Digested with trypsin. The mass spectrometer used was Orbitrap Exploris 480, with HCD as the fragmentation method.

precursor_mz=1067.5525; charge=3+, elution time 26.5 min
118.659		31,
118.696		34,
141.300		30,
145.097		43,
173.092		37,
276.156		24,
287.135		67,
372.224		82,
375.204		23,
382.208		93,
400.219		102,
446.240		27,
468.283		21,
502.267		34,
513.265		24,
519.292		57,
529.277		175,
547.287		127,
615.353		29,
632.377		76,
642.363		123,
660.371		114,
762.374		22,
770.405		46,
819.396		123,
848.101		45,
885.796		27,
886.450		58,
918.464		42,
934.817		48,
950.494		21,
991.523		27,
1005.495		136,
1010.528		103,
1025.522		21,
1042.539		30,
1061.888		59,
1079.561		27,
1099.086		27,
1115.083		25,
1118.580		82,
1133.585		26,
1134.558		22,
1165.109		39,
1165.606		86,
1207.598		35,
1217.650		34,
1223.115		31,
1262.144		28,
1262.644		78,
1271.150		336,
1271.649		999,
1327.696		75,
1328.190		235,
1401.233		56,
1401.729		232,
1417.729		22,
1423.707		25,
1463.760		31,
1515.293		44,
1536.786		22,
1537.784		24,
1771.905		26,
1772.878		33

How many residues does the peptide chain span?
31 amino acid residues.

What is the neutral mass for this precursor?
(m/z − 1.00728) × 3 = 3199.636 Da.

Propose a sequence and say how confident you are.
1) TAGGLFLPDTAKEKPQEAEVISVGTGGRDEK [99%]

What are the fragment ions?
276.156 (y2); 762.374 (y7); 819.396 (y8); 918.464 (y9); 1005.495 (y10); 1118.580 (y11); 1217.650 (y12); 1417.729 (y14); 886.450 (y17++); 950.494 (y18++); 1165.109 (y22++); 1271.150 (y24++); 173.092 (b2); 287.135 (b4); 400.219 (b5); 547.287 (b6); 660.371 (b7); 1327.696 (b27++); 382.208 (b5-H2O); 529.277 (b6-H2O); 642.363 (b7-H2O); 1133.585 (b22-NH3++); 1262.144 (b25-NH3++); 145.097 (a2); 372.224 (a5); 519.292 (a6); 632.377 (a7); 375.204 (internal-GGLF); 513.265 (internal-PDTAK); 1165.606 (y22++ M+1); 1262.644 (b25-NH3++ M+1); 1271.649 (y24++ M+1)

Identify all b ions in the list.
b2, b4, b5, b6, b7 and b27.

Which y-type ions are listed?
y2, y7, y8, y9, y10, y11, y12, y14, y17, y18, y22 and y24.

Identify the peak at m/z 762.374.
Peak at m/z 762.374, assigned y7: the last 7 residues (TGGRDEK), charge 1+.